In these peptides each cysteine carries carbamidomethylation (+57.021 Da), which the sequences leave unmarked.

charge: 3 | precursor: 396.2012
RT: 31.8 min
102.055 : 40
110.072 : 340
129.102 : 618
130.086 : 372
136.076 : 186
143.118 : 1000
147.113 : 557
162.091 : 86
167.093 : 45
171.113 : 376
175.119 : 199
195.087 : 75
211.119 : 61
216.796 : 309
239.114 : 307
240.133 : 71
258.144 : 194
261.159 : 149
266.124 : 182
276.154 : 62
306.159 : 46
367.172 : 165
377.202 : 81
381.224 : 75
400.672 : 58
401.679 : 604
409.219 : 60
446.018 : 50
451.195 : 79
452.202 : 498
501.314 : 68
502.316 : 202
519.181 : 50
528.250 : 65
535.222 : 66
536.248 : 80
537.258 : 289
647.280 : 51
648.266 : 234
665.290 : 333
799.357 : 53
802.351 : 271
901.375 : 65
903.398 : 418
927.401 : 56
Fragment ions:
mz,ion
147.113,y1
276.154,y2
377.202,y3
665.290,y5
802.351,y6
401.679,y6^2
903.398,y7
452.202,y7^2
537.258,y9^2
171.113,b2
129.102,y1-H2O
130.086,y1-NH3
258.144,y2-H2O
647.280,y5-H2O
648.266,y5-NH3
528.250,y9-H2O^2
143.118,a2
211.119,internal TH-CO
239.114,internal TH
266.124,internal HQ
367.172,internal THQ
409.219,internal GLTH
102.055,imm. E
110.072,imm. H
Sequence: IGLTHQCTEK (very strong)
Elemental formula: C49H83N15O17S | Error: +0.5 ppm | Backbone bonds with an ion: 8 of 9 | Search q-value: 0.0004 | Residues the ladder does not order: Q6-C7

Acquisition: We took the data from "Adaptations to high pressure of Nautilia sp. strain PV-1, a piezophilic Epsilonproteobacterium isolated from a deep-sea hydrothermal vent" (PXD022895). Source organism: Nautilia sp. PV-1. Conditions of this sample: strain: PV-1; material: cells; genome: NZ_CP026530. Protease: trypsin. Spectrometer: Q Exactive HF.